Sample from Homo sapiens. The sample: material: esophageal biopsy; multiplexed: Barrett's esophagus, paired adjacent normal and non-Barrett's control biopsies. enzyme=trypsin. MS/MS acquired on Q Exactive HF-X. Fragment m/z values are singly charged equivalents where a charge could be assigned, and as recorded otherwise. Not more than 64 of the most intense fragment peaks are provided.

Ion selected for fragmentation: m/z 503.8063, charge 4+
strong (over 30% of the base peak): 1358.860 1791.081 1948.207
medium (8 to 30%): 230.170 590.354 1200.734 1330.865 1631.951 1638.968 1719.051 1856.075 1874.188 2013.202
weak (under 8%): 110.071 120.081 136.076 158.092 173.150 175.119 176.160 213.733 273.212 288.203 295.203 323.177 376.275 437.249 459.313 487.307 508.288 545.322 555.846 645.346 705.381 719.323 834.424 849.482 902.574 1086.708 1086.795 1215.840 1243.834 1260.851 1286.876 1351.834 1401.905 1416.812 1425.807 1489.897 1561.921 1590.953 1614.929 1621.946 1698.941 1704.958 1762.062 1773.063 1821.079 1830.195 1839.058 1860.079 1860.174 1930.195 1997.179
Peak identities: 376.275 [y1 +K[+229.1629]], 1243.834 [b5], 1358.860 [b6 +D], 1489.897 [b7 +M], 459.313 [y2-CH4SO], 590.354 [y3-CH4SO], 705.381 [y4-CH4SO], 834.424 [y5-CH4SO], 273.212 [a1], 1215.840 [a5], 1330.865 [a6], 230.170 [cleaved tag]
Likeliest peptide: [+229.1629]-AK[+229.1629]K[+229.1629]VEDMM[+15.9949]K[+229.1629]
P(correct): 75%
Other possibilities: [+229.1629]-AK[+229.1629]K[+229.1629]VEDM[+15.9949]MK[+229.1629] (15%)
Too few site-determining ions to place the modification firmly.
Protein match: Elongation factor 2 (EEF2, P13639); Residues: 250-258; Organism: Homo sapiens